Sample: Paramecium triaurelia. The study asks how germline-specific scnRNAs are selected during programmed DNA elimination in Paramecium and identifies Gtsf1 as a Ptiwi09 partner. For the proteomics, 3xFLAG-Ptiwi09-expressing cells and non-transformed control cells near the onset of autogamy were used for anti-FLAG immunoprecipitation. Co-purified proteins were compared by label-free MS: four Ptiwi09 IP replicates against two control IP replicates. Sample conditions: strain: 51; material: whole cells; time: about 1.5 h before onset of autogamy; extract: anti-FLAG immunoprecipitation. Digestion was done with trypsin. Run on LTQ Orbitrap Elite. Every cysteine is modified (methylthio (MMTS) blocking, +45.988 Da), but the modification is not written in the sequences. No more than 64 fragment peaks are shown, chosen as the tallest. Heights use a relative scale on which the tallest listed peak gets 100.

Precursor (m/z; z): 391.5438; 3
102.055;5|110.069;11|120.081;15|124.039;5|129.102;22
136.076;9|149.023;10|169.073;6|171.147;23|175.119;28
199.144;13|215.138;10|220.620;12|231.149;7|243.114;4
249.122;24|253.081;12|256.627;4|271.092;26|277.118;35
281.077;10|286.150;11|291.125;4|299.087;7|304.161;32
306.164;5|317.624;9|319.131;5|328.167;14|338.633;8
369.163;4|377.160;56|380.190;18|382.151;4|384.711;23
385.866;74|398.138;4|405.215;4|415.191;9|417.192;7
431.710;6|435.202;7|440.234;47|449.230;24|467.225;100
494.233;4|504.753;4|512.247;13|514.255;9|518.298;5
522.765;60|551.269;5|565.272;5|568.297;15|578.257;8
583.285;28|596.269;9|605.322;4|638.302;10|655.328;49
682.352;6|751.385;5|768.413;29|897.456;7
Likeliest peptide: KFEISQHQR [confident]
Modifications: none; Bonds covered: 7 of 8; Neutral mass: 1171.610 Da; Order not fixed by the main ion series: H7-Q8
Explained peaks:
  175.12 y1 +R
  440.23 y3 +HQ
  220.62 y3++
  568.30 y4 +Q
  655.33 y5 +S
  328.17 y5++
  768.41 y6 +I
  384.71 y6++
  897.46 y7 +E
  449.23 y7++
  522.77 y8++ +F
  405.22 b3 +KFE
  518.30 b4 +I
  286.15 y2-NH3
  551.27 y4-NH3
  638.30 y5-NH3
  751.39 y6-NH3
  514.26 y8-NH3++
  385.87 parent-NH3+++
  249.12 internal FE-CO
  277.12 internal FE
  102.06 imm(E)
  120.08 imm(F)